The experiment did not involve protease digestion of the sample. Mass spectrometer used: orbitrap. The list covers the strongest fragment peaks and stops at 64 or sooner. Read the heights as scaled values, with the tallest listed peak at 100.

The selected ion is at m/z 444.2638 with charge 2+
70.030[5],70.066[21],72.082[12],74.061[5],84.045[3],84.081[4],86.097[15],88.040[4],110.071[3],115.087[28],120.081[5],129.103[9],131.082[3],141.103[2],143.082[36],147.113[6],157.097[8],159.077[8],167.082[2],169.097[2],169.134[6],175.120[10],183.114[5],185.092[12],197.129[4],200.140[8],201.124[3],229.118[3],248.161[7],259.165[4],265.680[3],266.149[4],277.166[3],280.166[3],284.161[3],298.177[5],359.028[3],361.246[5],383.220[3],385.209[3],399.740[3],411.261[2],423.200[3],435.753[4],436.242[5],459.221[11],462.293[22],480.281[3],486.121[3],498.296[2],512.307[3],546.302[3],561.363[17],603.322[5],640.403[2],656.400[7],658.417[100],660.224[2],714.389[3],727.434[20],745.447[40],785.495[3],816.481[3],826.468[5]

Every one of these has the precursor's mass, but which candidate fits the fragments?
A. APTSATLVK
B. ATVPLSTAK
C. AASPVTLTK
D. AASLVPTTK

Candidate C.

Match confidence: very high
Annotation: 70.066 [immonium P], 72.082 [immonium V], 74.061 [immonium T], 84.081 [immonium K-NH3], 86.097 [immonium L/I], 115.087 [a2], 129.103 [y1-H2O], 131.082 [int(AS-CO)], 143.082 [b2], 147.113 [y1], 157.097 [int(SP-CO)], 159.077 [int(AS)], 167.082 [int(SP-H2O)], 169.134 [int(PV-CO)], 183.114 [int(VT-H2O)], 185.092 [int(SP)], 197.129 [int(PV)], 201.124 [int(VT)], 248.161 [y2], 266.149 [int(SPV-H2O)], 280.166 [int(PVT-H2O)], 284.161 [int(SPV)], 298.177 [int(PVT)], 361.246 [y3], 385.209 [int(SPVT)], 399.740 [y8-H2O(2+)], 411.261 [int(PVTL)], 435.753 [p-NH3(2+)], 462.293 [y4], 512.307 [int(PVTLT)], 561.363 [y5], 640.403 [y6-H2O], 658.417 [y6], 727.434 [y7-H2O], 745.447 [y7], 816.481 [y8]